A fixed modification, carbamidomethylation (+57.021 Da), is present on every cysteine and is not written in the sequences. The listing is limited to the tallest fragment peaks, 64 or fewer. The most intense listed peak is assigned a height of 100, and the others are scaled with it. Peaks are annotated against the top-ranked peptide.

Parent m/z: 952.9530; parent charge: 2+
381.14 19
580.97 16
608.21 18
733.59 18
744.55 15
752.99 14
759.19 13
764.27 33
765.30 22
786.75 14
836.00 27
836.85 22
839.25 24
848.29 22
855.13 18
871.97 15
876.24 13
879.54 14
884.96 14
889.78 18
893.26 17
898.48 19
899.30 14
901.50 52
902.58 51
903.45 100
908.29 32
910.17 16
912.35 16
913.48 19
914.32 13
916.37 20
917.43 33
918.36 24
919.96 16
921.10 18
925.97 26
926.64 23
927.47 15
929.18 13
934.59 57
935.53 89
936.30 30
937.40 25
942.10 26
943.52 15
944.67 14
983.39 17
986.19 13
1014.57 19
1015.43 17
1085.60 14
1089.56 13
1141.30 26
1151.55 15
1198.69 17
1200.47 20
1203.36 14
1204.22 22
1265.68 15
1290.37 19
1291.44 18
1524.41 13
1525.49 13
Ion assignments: y3 at 381.14, y6 at 608.21, y8 at 764.27, y15++ at 836.00, y9 at 901.50, b8-H2O at 986.19, y10 at 1014.57, y11 at 1085.60, b9 at 1141.30, y12 at 1200.47
Putative IDs:
  FSFCYDALHGVAGVYAK	0.99
Modifications: only the fixed ones
Elemental formula: C89H125N21O24S
Calculated monoisotopic mass: 1903.8927 Da
Precursor error: -0.7 ppm
Explained intensity: 17%
Bond coverage: 8 of 16
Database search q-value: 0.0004
Order not shown by the fragments: F1-S2, F3-Y5, G10-V11, A12-V14, Y15-K17

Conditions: Enzymatic digestion was performed using trypsin. Fragment ions were generated by CID. Low-resolution MS/MS; allow 0.5 m/z on fragment masses.